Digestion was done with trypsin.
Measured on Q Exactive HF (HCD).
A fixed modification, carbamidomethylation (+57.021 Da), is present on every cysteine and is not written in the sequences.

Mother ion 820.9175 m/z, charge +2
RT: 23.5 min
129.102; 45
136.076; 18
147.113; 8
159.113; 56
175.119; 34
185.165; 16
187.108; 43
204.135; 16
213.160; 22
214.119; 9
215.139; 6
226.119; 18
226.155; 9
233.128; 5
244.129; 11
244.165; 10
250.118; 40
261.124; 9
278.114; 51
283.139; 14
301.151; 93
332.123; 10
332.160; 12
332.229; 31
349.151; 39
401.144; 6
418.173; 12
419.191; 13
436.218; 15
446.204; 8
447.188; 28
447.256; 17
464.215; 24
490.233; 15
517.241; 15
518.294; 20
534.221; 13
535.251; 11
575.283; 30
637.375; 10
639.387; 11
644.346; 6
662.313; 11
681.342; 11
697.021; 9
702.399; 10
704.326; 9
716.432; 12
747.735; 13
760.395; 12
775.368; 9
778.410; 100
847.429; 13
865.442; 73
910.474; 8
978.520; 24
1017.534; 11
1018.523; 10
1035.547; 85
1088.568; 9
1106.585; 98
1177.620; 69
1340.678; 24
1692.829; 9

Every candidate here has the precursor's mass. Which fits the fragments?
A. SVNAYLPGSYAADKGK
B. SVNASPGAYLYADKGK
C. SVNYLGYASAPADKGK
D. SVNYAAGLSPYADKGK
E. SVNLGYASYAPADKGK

Answer: D
The matched b and y ions number 10 for A, 8 for B, 10 for C, 16 for D and 8 for E.

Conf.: 0.99
Fragment annotation:
  147.11 y1 +K
  204.14 y2 +G
  332.23 y3 +K
  447.26 y4 +D
  518.29 y5 +A
  778.41 y7 +PY
  865.44 y8 +S
  978.52 y9 +L
  1035.55 y10 +G
  1106.59 y11 +A
  1177.62 y12 +A
  1340.68 y13 +Y
  187.11 b2 +SV
  301.15 b3 +N
  464.22 b4 +Y
  535.25 b5 +A
  129.10 y1-18
  760.40 y7-18
  847.43 y8-18
  1017.53 y10-18
  1018.52 y10-17
  1088.57 y11-18
  283.14 b3-18
  446.20 b4-18
  447.19 b4-17
  517.24 b5-18
  159.11 a2
  436.22 a4
  214.12 int(VN)
  233.13 int(PY-28)
  244.13 int(DK)
  250.12 int(NY-28)
  261.12 int(PY)
  278.11 int(NY)
  332.16 int(PYA)
  349.15 int(NYA)
  419.19 int(SPYA)
  575.28 int(PYADK)
  136.08 immonium Y